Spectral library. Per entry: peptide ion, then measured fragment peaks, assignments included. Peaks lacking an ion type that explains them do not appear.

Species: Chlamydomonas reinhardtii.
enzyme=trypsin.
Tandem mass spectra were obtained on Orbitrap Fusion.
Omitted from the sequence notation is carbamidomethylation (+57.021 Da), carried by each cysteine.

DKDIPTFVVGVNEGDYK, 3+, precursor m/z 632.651
147.112 [0.069] y1
219.150 [0.068] int. FV-CO
226.119 [0.043] b2-H2O
244.092 [0.063] int. NE
247.141 [0.049] int. FV
310.175 [0.318] y2
416.142 [0.072] int. NEGD
444.246 [0.060] a4
445.243 [0.229] int. PTFV
472.239 [0.182] b4
482.222 [0.321] y4
611.269 [0.091] y5
652.328 [0.250] b6-H2O
670.339 [0.197] b6
708.282 [0.084] y6-NH3
725.307 [0.563] y6
789.414 [0.052] a7
799.402 [0.087] b7-H2O
817.403 [0.558] b7
824.378 [0.205] y7
881.400 [1.000] y8
888.478 [0.093] a8
916.476 [0.341] b8
980.463 [0.503] y9
Confidence: 0.99

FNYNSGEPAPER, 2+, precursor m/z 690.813
120.081 [0.742] immonium F
136.075 [0.231] immonium Y
175.118 [0.057] y1
245.092 [0.080] b2-NH3
262.119 [0.443] b2
278.115 [0.063] int. NY
384.188 [0.062] y3-NH3
401.212 [0.187] y3
552.278 [0.064] y5-NH3
569.303 [1.000] y5
755.363 [0.330] y7
842.398 [0.434] y8
956.445 [0.368] y9
1119.492 [0.363] y10
Confidence: 0.99